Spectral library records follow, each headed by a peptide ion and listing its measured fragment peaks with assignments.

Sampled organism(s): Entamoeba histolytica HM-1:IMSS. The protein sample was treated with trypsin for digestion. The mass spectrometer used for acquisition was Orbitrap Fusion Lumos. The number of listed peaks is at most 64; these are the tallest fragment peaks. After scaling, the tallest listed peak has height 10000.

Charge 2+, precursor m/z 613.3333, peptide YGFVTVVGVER
[1249.640, 182] [1062.594, 1709](y10+) [1005.572, 795](y9+) [959.575, 188] [858.504, 4182](y8+)
[846.495, 347] [845.490, 277] [819.402, 388] [759.435, 10000](y7+) [741.424, 237](y7-H2O+)
[715.410, 369] [699.424, 260] [658.388, 2588](y6+) [649.332, 571](b6-H2O+) [604.316, 202]
[568.276, 201](b5+) [559.320, 3435](y5+) [550.263, 359](b5-H2O+) [542.297, 276](y5-NH3+) [460.252, 2472](y4+)
[451.198, 209] [443.224, 213](y4-NH3+) [439.234, 643] [422.208, 182] [403.231, 235](y3+)
[403.199, 279] [387.205, 353] [368.161, 2754](b3+) [363.166, 236] [358.209, 376]
[340.165, 197](a3+) [330.181, 192] [323.138, 669] [304.163, 419](y2+) [300.204, 839]
[287.135, 268](y2-NH3+) [266.081, 1609] [247.144, 312](internal FV) [244.213, 1667] [243.134, 196]
[242.150, 457] [235.120, 215] [235.107, 215] [229.118, 302](internal VE) [221.092, 2334](b2+)
[219.149, 1318](internal FV-CO) [207.113, 195] [205.097, 392](internal GF) [201.124, 983](internal VT) [197.129, 191]
[193.097, 404](a2+) [185.129, 263] [183.113, 267](internal VT-H2O) [179.049, 1390] [177.102, 346](internal GF-CO)
[175.119, 1305](y1+) [173.128, 380](internal VT-CO) [157.134, 637] [147.113, 612] [136.076, 3999](imm Y)
[133.043, 279] [131.118, 248] [130.086, 432] [129.102, 1032]
Est. probability: 0.99

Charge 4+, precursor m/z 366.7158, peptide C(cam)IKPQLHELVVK
[837.520, 1599](y7+) [817.454, 1660] [740.413, 2744](b6+) [724.434, 1738](y6+) [723.384, 1605](b6-NH3+)
[718.388, 1664](internal PQLHEL) [605.304, 2649](internal PQLHE) [595.867, 1199](y10++) [587.380, 2284](y5+) [560.302, 2527](b9++)
[551.791, 1837](b9-NH3++) [545.322, 1132] [538.300, 1149] [537.793, 995] [531.819, 9521](y9++)
[514.297, 1122] [503.761, 5986](b8++) [500.281, 984] [495.248, 5210](b8-NH3++) [486.735, 1092]
[481.252, 1129] [476.262, 998](internal PQLH) [474.780, 2773](y8-NH3++) [474.286, 1073](y8-H2O++) [458.340, 1439]
[458.309, 2617] [439.238, 3206](b7++) [430.728, 1853](b7-NH3++) [425.241, 2986] [423.747, 1455]
[416.729, 2019] [397.580, 3027](y10+++) [392.239, 1637] [391.904, 1240] [387.272, 1571]
[385.190, 1146](b3-NH3+) [362.713, 1135](prec-NH3++++ M+1) [362.461, 1918](prec-NH3++++) [350.931, 1053] [349.935, 951]
[345.250, 4680](y3+) [339.203, 1613](internal PQL) [300.203, 1010] [288.203, 2988] [283.831, 1333]
[274.122, 2075](b2+) [262.651, 1151] [251.151, 1451](internal LH) [249.160, 1434] [246.181, 10000](y2+)
[246.127, 6729](a2+) [244.213, 3694] [229.101, 3647] [228.170, 1216](y2-H2O+) [226.118, 3765](internal PQ)
[215.139, 1050] [213.160, 2180](internal LV) [197.129, 1324] [193.099, 1173](b3-NH3++) [185.165, 1421](internal LV-CO)
[175.119, 1489] [173.129, 1006](y3++) [171.149, 2177] [161.038, 1305]
Est. probability: 0.99

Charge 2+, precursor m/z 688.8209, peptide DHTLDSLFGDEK
[1264.646, 752] [1200.647, 396] [1177.613, 674] [1124.545, 3872](y10+) [1113.612, 567]
[1106.540, 733](y10-H2O+) [1090.580, 1692] [1083.468, 419](b10-H2O+) [1026.584, 1028] [1023.498, 2296](y9+)
[993.532, 815] [937.510, 450] [910.413, 1710](y8+) [880.445, 2172] [820.501, 569]
[816.447, 1152] [795.388, 1423](y7+) [764.358, 779](b7-H2O+) [733.409, 1871] [708.354, 501](y6+)
[679.814, 1560](prec-H2O++) [670.806, 771] [669.282, 442](b6+) [651.273, 472](b6-H2O+) [622.301, 676](y11-H2O++)
[620.324, 1814] [595.272, 1721](y5+) [589.310, 1230] [582.251, 680](b5+) [580.304, 714]
[545.794, 4109] [513.794, 896] [476.272, 362] [448.204, 1602](y4+) [445.213, 362]
[391.184, 398](y3+) [358.180, 728] [354.141, 2188](b3+) [336.130, 1761](b3-H2O+) [320.125, 474](internal FGD)
[300.203, 715] [292.104, 529] [280.166, 574] [276.155, 2408](y2+) [270.145, 787]
[258.145, 2595](y2-H2O+) [253.093, 10000](b2+) [244.213, 1724] [240.134, 594] [239.114, 467](internal HT)
[236.067, 1433] [235.083, 612](b2-H2O+) [225.098, 1912](a2+) [215.139, 507](internal TL) [211.144, 635]
[201.123, 1069] [199.181, 365] [187.144, 832](internal TL-CO) [185.092, 399] [183.149, 910]
[183.113, 947] [173.128, 1033] [157.097, 430] [147.113, 2542](y1+)
Est. probability: 0.99